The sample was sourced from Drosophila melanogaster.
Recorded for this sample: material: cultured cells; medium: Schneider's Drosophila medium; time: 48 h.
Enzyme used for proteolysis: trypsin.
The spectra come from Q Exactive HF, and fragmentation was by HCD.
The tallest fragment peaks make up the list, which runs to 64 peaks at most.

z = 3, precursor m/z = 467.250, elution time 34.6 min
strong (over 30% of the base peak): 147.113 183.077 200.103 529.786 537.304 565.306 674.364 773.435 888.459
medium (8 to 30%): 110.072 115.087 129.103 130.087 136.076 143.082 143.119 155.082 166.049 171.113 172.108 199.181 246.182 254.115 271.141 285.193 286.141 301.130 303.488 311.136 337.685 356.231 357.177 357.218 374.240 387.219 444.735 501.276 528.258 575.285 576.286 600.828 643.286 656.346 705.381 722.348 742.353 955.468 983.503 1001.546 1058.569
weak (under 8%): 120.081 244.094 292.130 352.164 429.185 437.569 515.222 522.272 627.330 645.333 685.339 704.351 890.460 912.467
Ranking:
1. AQAAGLDVHYQVK (confident)
Chemical formula: C62H98N18O19; Bonds covered: 11 of 12; Source protein: Adenosine kinase (Adk2, Q86NZ5); Species: Drosophila melanogaster; Residues whose order the peaks leave open: A1-Q2
Explained peaks: 147.113 [y1]; 246.182 [y2]; 374.240 [y3]; 537.304 [y4]; 674.364 [y5]; 337.685 [y5 2+]; 773.435 [y6]; 387.219 [y6 2+]; 888.459 [y7]; 444.735 [y7 2+]; 1001.546 [y8]; 501.276 [y8 2+]; 1058.569 [y9]; 529.786 [y9 2+]; 565.306 [y10 2+]; 600.828 [y11 2+]; 200.103 [b2]; 271.141 [b3]; 129.103 [y1-H2O]; 130.087 [y1-NH3]; 356.231 [y3-H2O]; 357.218 [y3-NH3]; 656.346 [y12-NH3 2+]; 183.077 [b2-NH3]; 254.115 [b3-NH3]; 172.108 [a2]; 115.087 [internal AA-CO]; 143.082 [internal AA]; 143.119 [internal GL-CO]; 171.113 [internal GL]; 286.141 [internal GLD]; 292.130 [internal YQ]; 301.130 [internal HY]; 352.164 [internal DVH]; 357.177 [internal AGLD]; 515.222 [internal DVHY]; 528.258 [internal VHYQ]; 110.072 [H immonium]; 136.076 [Y immonium]